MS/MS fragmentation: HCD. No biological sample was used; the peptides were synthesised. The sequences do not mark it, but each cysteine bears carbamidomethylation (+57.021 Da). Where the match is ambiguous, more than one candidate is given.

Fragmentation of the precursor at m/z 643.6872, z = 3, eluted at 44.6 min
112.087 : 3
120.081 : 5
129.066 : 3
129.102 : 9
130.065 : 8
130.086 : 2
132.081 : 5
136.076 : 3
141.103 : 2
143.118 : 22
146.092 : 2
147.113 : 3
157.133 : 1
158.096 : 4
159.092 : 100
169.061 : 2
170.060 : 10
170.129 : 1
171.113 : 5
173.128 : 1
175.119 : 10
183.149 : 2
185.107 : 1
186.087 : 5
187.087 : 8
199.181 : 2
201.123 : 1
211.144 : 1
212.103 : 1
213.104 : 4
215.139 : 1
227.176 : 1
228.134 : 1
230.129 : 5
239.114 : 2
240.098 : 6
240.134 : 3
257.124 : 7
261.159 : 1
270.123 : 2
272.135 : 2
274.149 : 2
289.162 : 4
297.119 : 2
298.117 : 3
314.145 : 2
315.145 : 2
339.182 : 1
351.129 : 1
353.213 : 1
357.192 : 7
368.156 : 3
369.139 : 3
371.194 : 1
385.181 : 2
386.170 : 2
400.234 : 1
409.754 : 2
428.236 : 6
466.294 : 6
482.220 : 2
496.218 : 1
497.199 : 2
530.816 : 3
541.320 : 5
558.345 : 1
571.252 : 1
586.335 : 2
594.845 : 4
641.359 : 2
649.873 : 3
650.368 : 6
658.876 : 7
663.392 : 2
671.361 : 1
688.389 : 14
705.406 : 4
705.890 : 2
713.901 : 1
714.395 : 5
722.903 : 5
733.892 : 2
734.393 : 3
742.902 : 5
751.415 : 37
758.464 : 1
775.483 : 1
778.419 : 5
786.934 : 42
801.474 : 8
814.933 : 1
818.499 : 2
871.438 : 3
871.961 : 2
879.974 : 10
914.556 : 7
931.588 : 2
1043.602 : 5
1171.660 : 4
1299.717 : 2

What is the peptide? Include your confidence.
GLWAGQQQELIFLRNR - 0.99

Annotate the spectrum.
112.087,R-NH3 immonium
120.081,F immonium
129.066,int(AG)
143.118,a2
159.092,W immonium
171.113,b2
175.119,y1
186.087,int(GQ)
199.181,int(LI-CO)
227.176,int(LI)
257.124,int(QQ)
261.159,int(IF)
272.135,y2-NH3
289.162,y2
314.145,int(GQQ)
315.145,int(WAG)
339.182,b3-H2O
353.213,y5++
357.192,b3
371.194,int(QEL)
385.181,int(QQQ)
409.754,y6++
466.294,y7++
530.816,y8++
541.320,y4-NH3
558.345,y4
586.335,y9-NH3++
594.845,y9++
649.873,y10-H2O++
650.368,y10-NH3++
658.876,y10++
688.389,y5-NH3
713.901,y11-H2O++
714.395,y11-NH3++
722.903,y11++
742.902,y12-NH3++
751.415,y12++
778.419,y13-NH3++
786.934,y13++
801.474,y6-NH3
818.499,y6
879.974,y14++
914.556,y7-NH3
931.588,y7
1043.602,y8-NH3
1171.660,y9-NH3
1299.717,y10-NH3

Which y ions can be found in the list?
y1, y2, y4, y5, y6, y7, y8, y9, y10, y11, y12, y13 and y14.